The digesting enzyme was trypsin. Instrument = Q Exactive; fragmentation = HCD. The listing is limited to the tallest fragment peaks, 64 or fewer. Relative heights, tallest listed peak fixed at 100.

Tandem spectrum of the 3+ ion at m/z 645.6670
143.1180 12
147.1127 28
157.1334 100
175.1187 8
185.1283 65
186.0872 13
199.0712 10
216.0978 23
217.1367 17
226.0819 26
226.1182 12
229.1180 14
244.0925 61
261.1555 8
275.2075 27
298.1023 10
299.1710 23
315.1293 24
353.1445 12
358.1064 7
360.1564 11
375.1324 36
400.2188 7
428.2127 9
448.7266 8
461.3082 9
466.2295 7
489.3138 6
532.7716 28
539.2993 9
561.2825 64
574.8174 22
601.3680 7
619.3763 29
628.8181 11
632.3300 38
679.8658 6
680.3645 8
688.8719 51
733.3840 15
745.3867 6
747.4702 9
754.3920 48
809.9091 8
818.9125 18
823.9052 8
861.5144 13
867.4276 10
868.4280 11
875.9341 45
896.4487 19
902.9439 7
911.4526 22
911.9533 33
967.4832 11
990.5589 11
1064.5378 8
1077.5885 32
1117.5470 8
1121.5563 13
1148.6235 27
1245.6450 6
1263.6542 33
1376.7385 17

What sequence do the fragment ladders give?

Precursor record: m/z 645.6670 | charge 3+ | neutral mass 1933.979 Da.

y ions read from the C-terminal end; the starting point is water plus a proton (19.018):
y1 147.1127: +128.0949 = K
y2 275.2075: +128.0948 = K
y4 461.3082: +186.1007 = possibly S + V
y6 619.3763: +158.0681 = possibly A + S, or G + T
y7 747.4702: +128.0939 = K
y8 861.5144: +114.0442 = N
y9 990.5589: +129.0445 = E
y10 1077.5885: +87.0296 = S
y11 1148.6235: +71.0350 = A
y12 1263.6542: +115.0307 = D
y13 1376.7385: +113.0843 = L/I
Difference between MH+ and the last y ion: 558.25 = a gap that this step does not resolve

b fragments, read from the N-terminus, starting with one proton (1.007):
b2 185.1283: +184.1210 = possibly A + L/I
b3 299.1710: +114.0427 = N
b4 428.2127: +129.0417 = E

Between the cleavages of b 428.2127 and y 1376.7385, by the precursor mass: 131.04 = M

These singly charged ions give only part of the sequence: (184.1210 Da)NEMLDASENK(158.0681 Da)(186.1007 Da)KK. Any L could be I.

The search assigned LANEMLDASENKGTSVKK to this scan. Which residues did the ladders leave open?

184.1210 = LA (calculated 184.121)
158.0681 = GT (calculated 158.069)
186.1007 = SV (calculated 186.100)
Total: 1933.978 Da calculated, 1933.979 Da from the precursor.

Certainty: 99%
Peak labels:
ion	m/z
y(1)	147.1127
y(2)	275.2075
y(4)	461.3082
y(6)	619.3763
y(7)	747.4702
y(8)	861.5144
y(9)	990.5589
y(10)	1077.5885
y(10) 2+	539.2993
y(11)	1148.6235
y(11) 2+	574.8174
y(12)	1263.6542
y(12) 2+	632.3300
y(13)	1376.7385
y(13) 2+	688.8719
y(14) 2+	754.3920
y(15) 2+	818.9125
y(16) 2+	875.9341
y(17) 2+	911.4526
b(2)	185.1283
b(3)	299.1710
b(4)	428.2127
y(6)-H2O	601.3680
y(12)-H2O	1245.6450
y(13)-H2O 2+	679.8658
y(13)-NH3 2+	680.3645
y(14)-H2O 2+	745.3867
y(15)-H2O 2+	809.9091
y(16)-NH3 2+	867.4276
y(17)-NH3 2+	902.9439
a(2)	157.1334
a(4)	400.2188
internal AN	186.0872
internal NE-CO	216.0978
internal NE-H2O	226.0819
internal LD	229.1180
internal NE	244.0925
internal ANE	315.1293
internal MLD	360.1564
internal NEM	375.1324
y(17) 2+ iso1	911.9533